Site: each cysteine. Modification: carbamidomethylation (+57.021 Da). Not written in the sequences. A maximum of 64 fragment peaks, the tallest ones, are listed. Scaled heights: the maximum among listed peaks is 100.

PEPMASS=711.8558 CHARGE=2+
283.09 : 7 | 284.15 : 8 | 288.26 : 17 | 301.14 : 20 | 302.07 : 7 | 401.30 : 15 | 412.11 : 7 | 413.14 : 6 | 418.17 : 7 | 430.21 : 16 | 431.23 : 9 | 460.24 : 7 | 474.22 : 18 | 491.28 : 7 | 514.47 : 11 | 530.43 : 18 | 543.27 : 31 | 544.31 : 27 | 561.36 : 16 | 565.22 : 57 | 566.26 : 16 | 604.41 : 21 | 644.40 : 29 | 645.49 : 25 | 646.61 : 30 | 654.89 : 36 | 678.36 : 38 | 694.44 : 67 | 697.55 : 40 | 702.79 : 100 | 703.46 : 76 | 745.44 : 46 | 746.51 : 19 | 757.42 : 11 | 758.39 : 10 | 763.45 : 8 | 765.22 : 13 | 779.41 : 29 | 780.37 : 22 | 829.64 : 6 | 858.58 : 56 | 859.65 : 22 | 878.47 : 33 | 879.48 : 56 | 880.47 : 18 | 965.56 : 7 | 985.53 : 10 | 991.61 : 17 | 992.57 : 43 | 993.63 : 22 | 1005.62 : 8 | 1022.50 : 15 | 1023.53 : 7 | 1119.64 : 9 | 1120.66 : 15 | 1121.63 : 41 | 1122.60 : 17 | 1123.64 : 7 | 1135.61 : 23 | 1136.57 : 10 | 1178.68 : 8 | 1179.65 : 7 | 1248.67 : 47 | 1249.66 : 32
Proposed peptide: (+27.99)-QM(+15.99)NFLTNELIR
Certainty: very likely
PTMs: formylation on the N-terminus and oxidation on M2; Elemental formula: C61H99N17O20S; Theoretical neutral mass: 1421.6973 Da; Precursor mass error: -0.2 ppm; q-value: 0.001; Protein match: SWI/SNF complex subunit SWI3 (SWI3, P32591); Residues: 678-688; Organism: Saccharomyces cerevisiae; Measured neutral mass: 1421.697 Da
Peaks accounted for: y2+ at 288.26; y3+ at 401.30; y4+ at 530.43; y5+ at 644.40; y6+ at 745.44; y7+ at 858.58; y8+ at 1005.62; y9+ at 1119.64; b3+ at 418.17; b4+ at 565.22; b5+ at 678.36; b6+ at 779.41; b8+ at 1022.50; b9+ at 1135.61; b10+ at 1248.67; prec-H2O++ at 702.79; b4+ isotope at 566.26; y6+ isotope at 746.51; y7+ isotope at 859.65; b8+ isotope at 1023.53; b9+ isotope at 1136.57; b10+ isotope at 1249.66

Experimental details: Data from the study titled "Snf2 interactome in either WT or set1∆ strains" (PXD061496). Taxon: Saccharomyces cerevisiae. Recorded for this sample: material: Snf2-GFP affinity purification; extract: GFP nanobody pull-down, in-gel trypsin digest. The protease used was trypsin. Note that the instrument was Orbitrap Fusion. The fragment scans are low resolution (about ±0.5 m/z).